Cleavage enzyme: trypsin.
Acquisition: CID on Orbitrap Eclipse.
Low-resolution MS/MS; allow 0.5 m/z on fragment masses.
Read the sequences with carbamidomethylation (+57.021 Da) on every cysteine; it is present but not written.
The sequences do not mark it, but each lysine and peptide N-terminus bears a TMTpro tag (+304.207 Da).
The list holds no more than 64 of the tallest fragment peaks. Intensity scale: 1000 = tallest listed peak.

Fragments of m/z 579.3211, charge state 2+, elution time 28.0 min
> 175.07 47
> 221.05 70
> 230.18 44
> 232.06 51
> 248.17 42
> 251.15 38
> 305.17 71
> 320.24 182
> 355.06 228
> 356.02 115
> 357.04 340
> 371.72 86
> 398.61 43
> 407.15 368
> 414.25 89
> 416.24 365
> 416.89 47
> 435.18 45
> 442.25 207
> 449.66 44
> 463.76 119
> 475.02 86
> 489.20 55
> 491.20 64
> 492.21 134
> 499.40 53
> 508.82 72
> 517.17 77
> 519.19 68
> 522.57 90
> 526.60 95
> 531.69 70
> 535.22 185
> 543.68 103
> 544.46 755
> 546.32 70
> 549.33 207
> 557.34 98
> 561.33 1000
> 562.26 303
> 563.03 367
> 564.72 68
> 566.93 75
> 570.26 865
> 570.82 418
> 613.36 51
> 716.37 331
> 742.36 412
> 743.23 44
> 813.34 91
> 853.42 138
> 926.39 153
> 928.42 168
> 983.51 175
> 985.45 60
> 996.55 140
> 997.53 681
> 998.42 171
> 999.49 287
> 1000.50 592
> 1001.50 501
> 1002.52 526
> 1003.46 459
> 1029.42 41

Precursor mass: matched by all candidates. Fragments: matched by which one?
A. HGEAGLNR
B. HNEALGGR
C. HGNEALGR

HGNEALGR, candidate C. Count the b and y ions that match: 8 for A, 9 for B and 15 for C.

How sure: confident
Interpreted peaks:
175.07: y1
232.06: y2
371.72: b4(2+)
407.15: b5(2+)
414.25: a1
416.24: y4
442.25: b1
463.76: b6(2+)
492.21: b7(2+)
499.40: b2
570.26: precursor-H2O(2+)
613.36: b3
716.37: y7
742.36: b4
743.23: b4 iso1
813.34: b5
926.39: b6
983.51: b7